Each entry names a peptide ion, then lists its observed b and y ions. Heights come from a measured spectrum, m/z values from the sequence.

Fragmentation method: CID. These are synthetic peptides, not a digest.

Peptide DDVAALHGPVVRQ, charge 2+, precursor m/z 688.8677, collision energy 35
231.061 1% b2 | 303.178 5% y2 | 330.130 7% b3
396.727 15% y7++ | 401.167 8% b4 | 402.246 7% y3
453.269 5% y8++ | 472.204 19% b5 | 488.788 17% y9++
501.314 3% y4 | 524.307 15% y10++ | 573.841 65% y11++
585.288 16% b6 | 598.367 27% y5 | 615.833 26% b12++
631.354 28% y12++ | 655.389 100% y6 | 722.347 34% b7
779.368 16% b8 | 792.448 83% y7 | 905.532 26% y8
975.489 5% b10 | 976.569 13% y9 | 1047.606 7% y10
1074.558 9% b11

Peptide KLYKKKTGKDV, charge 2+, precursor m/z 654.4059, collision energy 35
242.186 2% b2 | 361.208 3% y3 | 405.250 1% b3
418.230 3% y4 | 452.285 3% y8++ | 474.305 6% b8++
519.277 5% y5 | 533.345 26% b4 | 538.353 51% b9++
590.358 39% y10++ | 595.866 100% b10++ | 647.372 12% y6
661.440 8% b5 | 775.467 20% y7 | 789.535 6% b6
890.582 1% b7 | 903.562 6% y8 | 947.604 3% b8
1066.625 19% y9 | 1075.699 1% b9 | 1179.710 11% y10

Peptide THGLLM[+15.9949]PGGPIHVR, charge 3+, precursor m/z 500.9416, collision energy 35
175.119 2% y1 | 239.114 18% b2 | 261.655 1% b5++
274.187 3% y2 | 296.135 2% b3 | 311.195 11% y5++
335.173 7% b6++ | 339.706 5% y6++ | 383.699 3% b7++
409.219 6% b4 | 411.246 7% y3 | 412.210 11% b8++
416.743 49% y8++ | 440.721 8% b9++ | 489.247 17% b10++
490.261 7% y9++ | 522.303 10% b5 | 524.330 2% y4
545.789 1% b11++ | 546.803 5% y10++ | 603.345 2% y11++
614.319 5% b12++ | 621.383 18% y5 | 631.856 100% y12++
663.853 4% b13++ | 669.339 24% b6 | 678.405 14% y6
735.426 4% y7 | 823.413 2% b8 | 832.479 37% y8
880.435 3% b9

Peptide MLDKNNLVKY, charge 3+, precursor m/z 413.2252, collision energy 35
182.081 9% y1 | 245.132 8% b2 | 310.176 6% y2
358.673 3% b6++ | 360.159 1% b3 | 439.758 5% y7++
497.272 90% y8++ | 522.329 2% y4 | 553.814 100% y9++
716.340 3% b6

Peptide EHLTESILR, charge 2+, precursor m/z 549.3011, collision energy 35
175.119 12% y1 | 267.109 35% b2 | 288.203 12% y2
380.193 41% b3 | 401.287 6% y3 | 484.780 29% y8++
488.319 41% y4 | 617.362 35% y5 | 718.409 100% y6
831.493 100% y7

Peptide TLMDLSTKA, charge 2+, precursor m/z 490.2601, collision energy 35
203.618 1% y4++ | 215.139 21% b2 | 218.150 6% y2
260.160 2% y5++ | 317.674 2% y6++ | 319.198 3% y3
346.180 5% b3 | 383.194 11% y7++ | 406.230 7% y4
439.736 3% y8++ | 445.736 100% b8++ | 461.206 14% b4
519.314 4% y5 | 574.291 12% b5 | 634.341 11% y6
661.323 5% b6 | 762.370 14% b7 | 765.381 58% y7
890.465 7% b8

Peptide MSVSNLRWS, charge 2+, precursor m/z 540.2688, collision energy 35
219.080 38% b2 | 292.129 8% y2 | 318.148 3% b3
405.180 4% b4 | 431.233 13% y7++ | 448.230 15% y3
474.749 8% y8++ | 487.747 100% b8++ | 519.223 3% b5
561.314 11% y4 | 632.307 4% b6 | 675.357 16% y5
762.389 38% y6 | 788.408 21% b7 | 861.458 21% y7
948.490 11% y8 | 974.488 2% b8

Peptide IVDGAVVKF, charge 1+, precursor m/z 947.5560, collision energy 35
294.181 6% y2 | 328.187 5% b3 | 393.250 15% y3
456.245 38% b5 | 492.318 12% y4 | 555.314 100% b6
563.355 2% y5 | 620.377 49% y6 | 654.382 50% b7
735.404 14% y7 | 782.477 12% b8 | 834.472 1% y8

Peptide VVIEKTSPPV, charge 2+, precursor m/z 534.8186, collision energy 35
199.144 32% b2 | 215.139 10% y2 | 312.228 52% b3
399.224 3% y4 | 427.753 2% b8++ | 435.750 60% y8++
441.271 5% b4 | 476.279 8% b9++ | 485.284 6% y9++
500.271 2% y5 | 569.366 3% b5 | 628.366 12% y6
670.413 3% b6 | 757.445 63% b7 | 854.498 6% b8
870.493 100% y8 | 969.562 2% y9

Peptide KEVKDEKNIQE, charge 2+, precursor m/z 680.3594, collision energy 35
276.119 21% y2 | 300.671 4% b5++ | 438.209 8% y7++
486.261 21% b8++ | 542.803 4% b9++ | 551.791 4% y9++
600.335 8% b5 | 606.833 21% b10++ | 616.312 12% y10++
631.341 100% y5 | 729.378 54% b6 | 857.473 8% b7
875.411 25% y7 | 1084.600 71% b9

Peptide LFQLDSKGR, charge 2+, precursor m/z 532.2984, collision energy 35
175.119 3% y1 | 224.137 5% y4++ | 232.140 11% y2
261.160 24% b2 | 281.651 1% y5++ | 338.193 2% y6++
360.235 7% y3 | 389.218 39% b3 | 402.222 53% y7++
445.243 2% b8++ | 447.267 45% y4 | 475.756 57% y8++
502.302 15% b4 | 562.294 74% y5 | 617.329 10% b5
675.378 100% y6 | 704.361 3% b6 | 803.437 88% y7
832.456 3% b7 | 889.478 4% b8 | 950.505 4% y8

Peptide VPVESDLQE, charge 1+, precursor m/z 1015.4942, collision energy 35
425.239 11% b4 | 512.271 7% b5 | 591.262 9% y5
627.298 44% b6 | 720.305 9% y6 | 740.383 52% b7
819.373 3% y7 | 868.441 100% b8 | 916.426 15% y8

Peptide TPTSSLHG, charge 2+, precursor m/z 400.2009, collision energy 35
199.108 54% b2 | 213.098 10% y2 | 300.155 5% b3
301.151 16% y6++ | 326.182 4% y3 | 349.677 100% y7++
362.685 48% b7++ | 387.187 2% b4 | 413.214 13% y4
500.246 23% y5 | 587.304 4% b6 | 601.294 81% y6
698.347 6% y7

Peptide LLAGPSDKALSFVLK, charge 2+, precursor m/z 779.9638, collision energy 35
227.175 3% b2 | 260.197 14% y2 | 298.213 3% b3
355.234 3% b4 | 359.265 7% y3 | 506.334 9% y4
527.301 1% b11++ | 539.319 1% b6 | 554.324 1% y10++
593.366 22% y5 | 600.835 3% b12++ | 602.850 17% y11++
631.361 41% y12++ | 650.369 7% b13++ | 654.346 7% b7
666.880 100% y13++ | 706.450 14% y6 | 723.422 17% y14++
782.441 1% b8 | 853.478 9% b9 | 905.582 30% y8
966.562 14% b10 | 1020.609 10% y9 | 1053.594 10% b11
1107.641 7% y10 | 1200.662 16% b12 | 1204.694 28% y11
1261.715 17% y12 | 1299.731 30% b13 | 1332.752 23% y13
1412.815 16% b14